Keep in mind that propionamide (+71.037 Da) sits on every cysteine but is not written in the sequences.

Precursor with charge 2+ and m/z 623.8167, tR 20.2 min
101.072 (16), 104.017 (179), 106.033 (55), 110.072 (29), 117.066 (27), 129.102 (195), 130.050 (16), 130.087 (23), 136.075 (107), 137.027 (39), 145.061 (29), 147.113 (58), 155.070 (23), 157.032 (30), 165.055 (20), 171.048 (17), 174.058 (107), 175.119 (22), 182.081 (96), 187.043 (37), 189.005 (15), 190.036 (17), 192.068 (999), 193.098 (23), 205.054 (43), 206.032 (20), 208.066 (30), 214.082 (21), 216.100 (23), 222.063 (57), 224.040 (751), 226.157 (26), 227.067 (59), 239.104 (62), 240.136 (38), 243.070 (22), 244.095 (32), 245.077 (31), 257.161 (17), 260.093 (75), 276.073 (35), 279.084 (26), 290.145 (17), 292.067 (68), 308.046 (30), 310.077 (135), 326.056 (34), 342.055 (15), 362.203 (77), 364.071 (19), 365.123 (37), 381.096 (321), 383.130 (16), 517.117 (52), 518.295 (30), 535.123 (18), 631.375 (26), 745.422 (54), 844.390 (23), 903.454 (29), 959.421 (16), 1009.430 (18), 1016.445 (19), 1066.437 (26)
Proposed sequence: [Acetyl]-SDEKNLGVSQK
Est. probability: 90%
Molecular formula: C51H87N15O21
Precursor error: -1.0 ppm
Intensity explained: 13%
Fragment assignments:
ion	m/z
imm(Q)	101.072
y1-H2O	129.102
b1	130.050
y1-NH3	130.087
y1	147.113
b2-H2O	227.067
b2	245.077
y2-H2O	257.161
y3	362.203
y5	518.295
y6	631.375
y7	745.422

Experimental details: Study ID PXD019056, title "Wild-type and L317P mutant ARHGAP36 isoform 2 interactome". Source species: Mus musculus. Sample conditions: strain: NIH-3T3; material: fibroblast cells; treatment: retroviral transduction of ARHGAP36-LAP; time: 24 hours after transduction; medium: DMEM with 10% calf serum; extract: LAP tandem affinity purification (anti-GFP and S-protein beads), on-bead digest. The digesting enzyme was trypsin.